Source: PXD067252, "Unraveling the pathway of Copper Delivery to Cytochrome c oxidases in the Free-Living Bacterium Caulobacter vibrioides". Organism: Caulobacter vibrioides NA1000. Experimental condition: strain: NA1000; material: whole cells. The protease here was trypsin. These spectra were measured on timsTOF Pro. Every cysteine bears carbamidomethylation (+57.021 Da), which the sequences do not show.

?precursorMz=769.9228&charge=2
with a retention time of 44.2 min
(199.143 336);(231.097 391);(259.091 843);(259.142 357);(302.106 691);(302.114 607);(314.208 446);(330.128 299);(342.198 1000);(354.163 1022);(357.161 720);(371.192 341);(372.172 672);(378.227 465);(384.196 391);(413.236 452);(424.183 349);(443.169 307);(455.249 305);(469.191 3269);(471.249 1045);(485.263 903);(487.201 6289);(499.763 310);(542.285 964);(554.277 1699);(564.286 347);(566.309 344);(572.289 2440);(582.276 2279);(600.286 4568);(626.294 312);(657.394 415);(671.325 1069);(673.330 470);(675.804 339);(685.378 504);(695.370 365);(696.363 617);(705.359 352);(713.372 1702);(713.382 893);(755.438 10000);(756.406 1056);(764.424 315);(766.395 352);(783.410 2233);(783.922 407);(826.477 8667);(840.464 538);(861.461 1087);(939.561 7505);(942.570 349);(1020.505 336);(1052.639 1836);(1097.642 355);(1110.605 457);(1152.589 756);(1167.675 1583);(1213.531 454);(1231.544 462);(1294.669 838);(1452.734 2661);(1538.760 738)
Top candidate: EEIDIIAPAVEALR
Probability: 90%
Mass error: -2.7 ppm
Matched intensity: 68%
Observed mass: 1537.831 Da
Interpreted peaks:
(199.143 336) [?];(231.097 391) [a2];(259.091 843) [b2];(259.142 357) [?];(302.106 691) [?];(302.114 607) [?];(314.208 446) [?];(330.128 299) [?];(342.198 1000) [int. IDI];(354.163 1022) [b3-H2O];(357.161 720) [?];(371.192 341) [int. AVEA];(372.172 672) [b3];(378.227 465) [y7^2];(384.196 391) [?];(413.236 452) [int. DIIA];(424.183 349) [?];(443.169 307) [?];(455.249 305) [?];(469.191 3269) [b4-H2O];(471.249 1045) [y4-NH3];(485.263 903) [?];(487.201 6289) [b4];(499.763 310) [?];(542.285 964) [?];(554.277 1699) [?];(564.286 347) [?];(566.309 344) [?];(572.289 2440) [a5];(582.276 2279) [b5-H2O];(600.286 4568) [b5];(626.294 312) [?];(657.394 415) [?];(671.325 1069) [?];(673.330 470) [?];(675.804 339) [?];(685.378 504) [a6];(695.370 365) [?];(696.363 617) [?];(705.359 352) [?];(713.372 1702) [b6];(713.382 893) [?];(755.438 10000) [y7];(756.406 1056) [?];(764.424 315) [?];(766.395 352) [b7-H2O];(783.410 2233) [?];(783.922 407) [?];(826.477 8667) [y8];(840.464 538) [?];(861.461 1087) [?];(939.561 7505) [y9];(942.570 349) [?];(1020.505 336) [?];(1052.639 1836) [y10];(1097.642 355) [?];(1110.605 457) [?];(1152.589 756) [?];(1167.675 1583) [y11];(1213.531 454) [?];(1231.544 462) [?];(1294.669 838) [?];(1452.734 2661) [?];(1538.760 738) [?]
Another precursor seems to contribute: DWVTNVHDTYYLIGTAAGPHPYPVMVR (4+, m/z 768.88): 302.114 b2 | 861.461 y7 | 1152.589 y10 | 1294.669 y12 | 1452.734 y14